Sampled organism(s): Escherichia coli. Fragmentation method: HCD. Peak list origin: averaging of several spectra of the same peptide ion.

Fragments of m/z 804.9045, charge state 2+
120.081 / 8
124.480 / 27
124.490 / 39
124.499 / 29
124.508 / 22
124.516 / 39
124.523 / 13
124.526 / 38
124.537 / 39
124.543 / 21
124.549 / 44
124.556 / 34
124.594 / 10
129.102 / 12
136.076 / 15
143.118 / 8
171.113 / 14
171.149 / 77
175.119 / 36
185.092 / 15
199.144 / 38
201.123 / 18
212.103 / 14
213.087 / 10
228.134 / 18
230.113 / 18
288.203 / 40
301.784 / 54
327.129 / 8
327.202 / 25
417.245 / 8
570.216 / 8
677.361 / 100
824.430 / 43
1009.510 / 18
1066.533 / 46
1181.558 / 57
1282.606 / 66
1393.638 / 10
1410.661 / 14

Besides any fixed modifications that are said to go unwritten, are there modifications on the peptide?
Yes. Present: deamidation on N5.

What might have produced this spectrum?
VVQTN(+0.98)GGQFPYELR
Assignment confidence: confident
Next best: none in contention

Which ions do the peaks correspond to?
120.081: imm. F
136.076: imm. Y
171.149: a2
175.119: y1
199.144: b2
212.103: QT-H2O internal
228.134: VQ internal
230.113: QT internal
288.203: y2
327.202: b3
417.245: y3
677.361: y5
824.430: y6
1009.510: y8
1066.533: y9
1181.558: y10
1282.606: y11
1393.638: y12-NH3
1410.661: y12